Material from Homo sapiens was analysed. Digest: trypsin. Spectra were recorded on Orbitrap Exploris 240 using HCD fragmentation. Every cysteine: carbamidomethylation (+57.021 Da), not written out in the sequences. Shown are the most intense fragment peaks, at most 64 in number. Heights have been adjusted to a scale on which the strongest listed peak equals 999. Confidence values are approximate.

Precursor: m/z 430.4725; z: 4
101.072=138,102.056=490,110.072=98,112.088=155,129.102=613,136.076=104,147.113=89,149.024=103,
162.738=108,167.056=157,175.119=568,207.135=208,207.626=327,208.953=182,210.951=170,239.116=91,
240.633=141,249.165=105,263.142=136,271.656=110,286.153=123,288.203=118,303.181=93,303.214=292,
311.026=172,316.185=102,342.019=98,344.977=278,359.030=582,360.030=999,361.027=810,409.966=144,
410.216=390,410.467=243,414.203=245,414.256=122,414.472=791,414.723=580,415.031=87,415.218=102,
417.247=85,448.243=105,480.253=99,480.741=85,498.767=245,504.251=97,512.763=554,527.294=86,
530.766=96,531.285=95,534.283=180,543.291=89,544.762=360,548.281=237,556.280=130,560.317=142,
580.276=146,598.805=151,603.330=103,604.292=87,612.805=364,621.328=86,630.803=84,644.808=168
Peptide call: REQLM[+15.9949]REEAEQKR
Conf.: 98%
Error: +4.6 ppm
Protein: Caprin-1 (CAPRIN1, Q14444)
Measured neutral mass: 1717.861 Da
Order taken from the database: R1-E2, M5-E8
Peak assignments: y1 = 175.119, y2 = 303.214, y4 = 560.317, y5^2 = 316.185, b2 = 286.153, b3 = 414.203, b4 = 527.294, b8^2 = 544.762, b9^2 = 580.276, b10^2 = 644.808, y3-17^2 = 207.626, y4-17 = 543.291, y4-18^2 = 271.656, precursor-64^4 = 414.472, imm Q = 101.072, imm E = 102.056, imm R-17 = 112.088, precursor-64^4 isotope = 414.723